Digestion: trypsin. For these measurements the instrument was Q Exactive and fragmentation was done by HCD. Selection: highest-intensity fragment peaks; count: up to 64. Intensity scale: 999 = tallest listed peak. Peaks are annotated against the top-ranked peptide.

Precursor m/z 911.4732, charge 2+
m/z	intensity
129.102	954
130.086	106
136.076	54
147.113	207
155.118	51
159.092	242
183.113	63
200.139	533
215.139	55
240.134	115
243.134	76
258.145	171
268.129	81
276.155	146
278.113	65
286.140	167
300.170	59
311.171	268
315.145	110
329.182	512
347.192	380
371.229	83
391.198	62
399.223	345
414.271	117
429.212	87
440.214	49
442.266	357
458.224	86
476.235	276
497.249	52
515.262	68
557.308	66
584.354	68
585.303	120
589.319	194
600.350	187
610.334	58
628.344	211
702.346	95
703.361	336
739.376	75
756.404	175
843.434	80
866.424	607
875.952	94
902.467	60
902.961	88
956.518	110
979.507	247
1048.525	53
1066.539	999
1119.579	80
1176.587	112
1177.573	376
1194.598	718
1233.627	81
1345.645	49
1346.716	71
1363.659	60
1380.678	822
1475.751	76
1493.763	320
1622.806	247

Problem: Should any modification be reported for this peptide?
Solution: No.

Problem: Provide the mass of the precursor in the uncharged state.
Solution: Result 1820.932 Da; calc: (m/z − 1.00728) × 2.

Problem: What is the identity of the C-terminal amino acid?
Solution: Residue: lysine (K).

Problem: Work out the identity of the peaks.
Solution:
147.113 y1
276.155 y2
347.192 y3
476.235 y4
589.319 y5
703.361 y6
866.424 y7
979.507 y8
1066.539 y9
1194.598 y10
1380.678 y11
1493.763 y12
1622.806 y13
875.952 y14 2+
200.139 b2
329.182 b3
442.266 b4
628.344 b5
756.404 b6
843.434 b7
956.518 b8
1119.579 b9
1233.627 b10
1346.716 b11
1475.751 b12
129.102 y1-H2O
130.086 y1-NH3
258.145 y2-H2O
458.224 y4-H2O
1048.525 y9-H2O
1176.587 y10-H2O
1177.573 y10-NH3
1363.659 y11-NH3
183.113 b2-NH3
311.171 b3-H2O
610.334 b5-H2O
739.376 b6-NH3
414.271 a4
600.350 a5
902.467 prec-H2O 2+
902.961 prec-NH3 2+
215.139 int EL-CO
243.134 int EL
278.113 int YN
300.170 int LW
315.145 int WQ
371.229 int KEL
391.198 int IYN
429.212 int ELW
515.262 int LWQS
557.308 int KELW
136.076 imm. Y
159.092 imm. W

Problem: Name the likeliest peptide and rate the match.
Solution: AKELWQSIYNLEAEK [secure, 99%]

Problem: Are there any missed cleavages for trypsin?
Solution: 1 found, after K2.

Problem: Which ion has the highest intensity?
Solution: m/z 1066.539 represents y9, namely the last 9 residues (SIYNLEAEK), charge 1+.

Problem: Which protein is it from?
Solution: Troponin T, cardiac muscle (TNNT2, P45379), residues 243 to 257.

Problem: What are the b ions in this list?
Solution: b2, b3, b4, b5, b6, b7, b8, b9, b10, b11 and b12.